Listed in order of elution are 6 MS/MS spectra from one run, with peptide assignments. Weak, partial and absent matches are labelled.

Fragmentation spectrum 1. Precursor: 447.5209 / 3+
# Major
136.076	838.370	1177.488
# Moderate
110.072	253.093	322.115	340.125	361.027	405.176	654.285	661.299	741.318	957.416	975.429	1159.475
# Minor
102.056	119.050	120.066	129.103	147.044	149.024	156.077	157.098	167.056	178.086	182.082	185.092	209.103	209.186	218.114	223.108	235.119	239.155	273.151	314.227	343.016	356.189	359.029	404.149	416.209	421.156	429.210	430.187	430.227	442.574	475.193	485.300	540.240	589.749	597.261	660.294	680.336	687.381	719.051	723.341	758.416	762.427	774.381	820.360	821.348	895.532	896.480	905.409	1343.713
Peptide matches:
1. YSDHPSGGSYRD 99%
Precursor mass error: -1.5 ppm
Intensity explained: 68%
Stretches of unproven order: S2-D3, S9-D12
Ions assigned: 110.072 -> imm H | 136.076 -> imm Y | 157.098 -> internal PS-CO | 185.092 -> internal PS | 223.108 -> a2+ | 235.119 -> internal HP | 253.093 -> internal DH | 322.115 -> internal SDH-H2O | 340.125 -> internal SDH | 540.240 -> y4+ | 597.261 -> y5+ | 654.285 -> y6+ | 741.318 -> y7+ | 820.360 -> y8-H2O+ | 821.348 -> y8-NH3+ | 838.370 -> y8+ | 957.416 -> y9-H2O+ | 975.429 -> y9+ | 1159.475 -> y11-H2O+ | 1177.488 -> y11+

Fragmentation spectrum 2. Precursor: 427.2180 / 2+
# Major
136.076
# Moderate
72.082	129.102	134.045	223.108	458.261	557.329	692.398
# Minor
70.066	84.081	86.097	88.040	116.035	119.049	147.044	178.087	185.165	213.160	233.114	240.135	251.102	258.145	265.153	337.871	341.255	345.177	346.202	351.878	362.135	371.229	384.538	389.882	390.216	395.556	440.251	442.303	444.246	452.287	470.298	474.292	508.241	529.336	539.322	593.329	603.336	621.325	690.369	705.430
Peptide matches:
1. YSEKIVD 90%
Precursor mass error: -1.7 ppm
Intensity explained: 75%
Stretches of unproven order: none
Ions assigned: 72.082 -> imm V | 84.081 -> imm K-NH3 | 86.097 -> imm L/I | 88.040 -> imm D | 116.035 -> y1-H2O+ | 134.045 -> y1+ | 136.076 -> imm Y | 185.165 -> internal IV-CO | 213.160 -> internal IV | 223.108 -> a2+ | 233.114 -> y2+ | 240.135 -> internal EK-H2O | 251.102 -> b2+ | 258.145 -> internal EK | 341.255 -> internal KIV | 345.177 -> internal SEK | 346.202 -> y3+ | 362.135 -> b3-H2O+ | 371.229 -> internal EKI | 458.261 -> internal SEKI | 470.298 -> internal EKIV | 474.292 -> y4+ | 508.241 -> b4+ | 593.329 -> a5+ | 603.336 -> y5+ | 621.325 -> b5+ | 690.369 -> y6+

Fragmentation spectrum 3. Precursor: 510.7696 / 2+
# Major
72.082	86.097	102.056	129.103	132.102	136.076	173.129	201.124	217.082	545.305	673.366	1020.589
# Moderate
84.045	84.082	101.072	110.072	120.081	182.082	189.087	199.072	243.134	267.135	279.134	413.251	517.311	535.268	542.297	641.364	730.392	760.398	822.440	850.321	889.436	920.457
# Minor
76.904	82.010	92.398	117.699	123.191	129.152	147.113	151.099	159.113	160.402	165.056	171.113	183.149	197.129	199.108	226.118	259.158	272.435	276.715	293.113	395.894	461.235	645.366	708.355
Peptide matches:
1. TVTSRQSEI 85%
Precursor mass error: -0.1 ppm
Intensity explained: 56%
Stretches of unproven order: T1-V2, T3-R5
Ions assigned: 72.082 -> imm V | 84.045 -> imm E-H2O | 86.097 -> imm L/I | 101.072 -> imm Q | 102.056 -> imm E | 132.102 -> y1+ | 173.129 -> a2+ | 189.087 -> internal TS | 199.072 -> internal SE-H2O | 201.124 -> b2+ | 217.082 -> internal SE | 243.134 -> y2-H2O+ | 517.311 -> a5+ | 545.305 -> b5+ | 645.366 -> a6+ | 673.366 -> b6+ | 760.398 -> b7+ | 889.436 -> b8+

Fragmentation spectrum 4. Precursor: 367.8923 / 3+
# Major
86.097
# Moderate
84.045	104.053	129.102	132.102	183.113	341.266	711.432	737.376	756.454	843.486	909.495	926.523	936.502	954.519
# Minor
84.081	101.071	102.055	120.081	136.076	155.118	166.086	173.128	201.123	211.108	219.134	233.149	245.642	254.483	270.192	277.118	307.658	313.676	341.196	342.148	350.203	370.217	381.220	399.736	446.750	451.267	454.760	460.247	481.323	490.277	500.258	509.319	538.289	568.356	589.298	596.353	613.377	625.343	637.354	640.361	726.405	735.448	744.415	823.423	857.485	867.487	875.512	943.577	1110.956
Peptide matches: no peptide assigned

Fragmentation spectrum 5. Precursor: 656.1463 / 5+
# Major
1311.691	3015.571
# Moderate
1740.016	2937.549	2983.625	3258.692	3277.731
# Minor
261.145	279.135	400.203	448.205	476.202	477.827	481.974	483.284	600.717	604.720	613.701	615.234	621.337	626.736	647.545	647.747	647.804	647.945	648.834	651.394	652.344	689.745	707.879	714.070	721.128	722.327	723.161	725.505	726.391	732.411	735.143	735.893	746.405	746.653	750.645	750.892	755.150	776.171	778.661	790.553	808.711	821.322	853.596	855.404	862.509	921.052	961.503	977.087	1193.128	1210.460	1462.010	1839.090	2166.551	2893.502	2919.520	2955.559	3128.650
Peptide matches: no reliable match

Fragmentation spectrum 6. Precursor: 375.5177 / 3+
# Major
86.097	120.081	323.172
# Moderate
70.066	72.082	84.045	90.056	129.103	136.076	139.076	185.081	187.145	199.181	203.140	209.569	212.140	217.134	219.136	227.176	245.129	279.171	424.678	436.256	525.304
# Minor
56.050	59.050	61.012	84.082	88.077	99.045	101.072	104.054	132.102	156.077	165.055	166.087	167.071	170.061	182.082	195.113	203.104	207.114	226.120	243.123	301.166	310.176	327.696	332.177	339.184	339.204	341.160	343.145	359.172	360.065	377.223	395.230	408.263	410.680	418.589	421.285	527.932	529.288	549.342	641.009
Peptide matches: none found

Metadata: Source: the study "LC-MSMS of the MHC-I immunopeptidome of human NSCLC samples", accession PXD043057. This sample is of Homo sapiens origin. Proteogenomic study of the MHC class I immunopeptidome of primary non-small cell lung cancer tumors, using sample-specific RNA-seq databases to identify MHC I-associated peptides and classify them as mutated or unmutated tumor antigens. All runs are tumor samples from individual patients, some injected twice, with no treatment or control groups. Experimental condition: material: lung tumor tissue; clinical group: non-small cell lung carcinoma; extract: MHC class I immunoprecipitation (W6/32), eluted peptides. Which protease was used? None; the peptides were measured undigested. For these measurements the instrument was orbitrap.